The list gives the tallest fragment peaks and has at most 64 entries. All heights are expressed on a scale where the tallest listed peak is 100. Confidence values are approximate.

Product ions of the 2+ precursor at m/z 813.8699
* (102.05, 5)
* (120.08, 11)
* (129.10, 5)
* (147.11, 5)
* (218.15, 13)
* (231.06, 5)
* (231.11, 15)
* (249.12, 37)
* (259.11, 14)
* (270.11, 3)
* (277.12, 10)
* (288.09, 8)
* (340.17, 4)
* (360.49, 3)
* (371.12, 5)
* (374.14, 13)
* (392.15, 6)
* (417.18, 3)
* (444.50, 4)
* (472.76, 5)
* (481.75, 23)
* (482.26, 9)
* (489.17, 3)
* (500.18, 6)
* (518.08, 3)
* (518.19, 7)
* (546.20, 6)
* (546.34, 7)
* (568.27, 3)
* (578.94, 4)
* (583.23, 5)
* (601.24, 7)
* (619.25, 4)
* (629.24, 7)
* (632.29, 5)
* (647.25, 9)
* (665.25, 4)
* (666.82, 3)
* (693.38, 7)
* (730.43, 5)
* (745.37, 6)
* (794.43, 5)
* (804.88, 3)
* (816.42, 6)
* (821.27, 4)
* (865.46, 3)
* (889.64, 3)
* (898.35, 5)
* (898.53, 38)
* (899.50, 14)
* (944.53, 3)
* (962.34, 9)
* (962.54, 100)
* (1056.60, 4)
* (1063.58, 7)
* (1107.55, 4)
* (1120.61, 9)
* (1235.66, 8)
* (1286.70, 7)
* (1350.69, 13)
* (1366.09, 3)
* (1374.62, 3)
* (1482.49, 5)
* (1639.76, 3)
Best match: EFDDGTPATM[+15.9949]SQIAK
Estimated confidence: fairly confident, 90%
Mods: oxidation on M10; Molecular formula: C68H107N17O27S; Monoisotopic mass: 1625.7243 Da; Precursor mass error: +0.6 ppm; Explained intensity: 33%; Bonds covered: 7 of 14; Protein match: Cytochrome c1, heme protein, mitochondrial (CYC1, P08574); Taxon: Homo sapiens; Precursor neutral mass: 1625.725 Da; Stretches of unproven order: E1-F2, D4-T6, A8-M10, S11-I13
Interpreted peaks:
m/z 147.11: y(1)+ +K
m/z 218.15: y(2)+ +A
m/z 546.34: y(5)+ +SQI
m/z 865.46: y(8)+ +ATM[+15.9949]
m/z 481.75: y(9)++ +P
m/z 277.12: b(2)+ +EF
m/z 392.15: b(3)+ +D
m/z 665.25: b(6)+ +DGT
m/z 129.10: y(1)-H2O+
m/z 472.76: y(9)-H2O++
m/z 666.82: y(13)-H2O++
m/z 259.11: b(2)-H2O+
m/z 374.14: b(3)-H2O+
m/z 489.17: b(4)-H2O+
m/z 546.20: b(5)-H2O+
m/z 102.05: a(1)+
m/z 249.12: a(2)+
m/z 804.88: p-H2O++
m/z 288.09: internal-DDG
m/z 417.18: internal-PATM[+15.9949]
m/z 120.08: Imm-F

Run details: This one is from Homo sapiens. MS/MS fragmentation: HCD.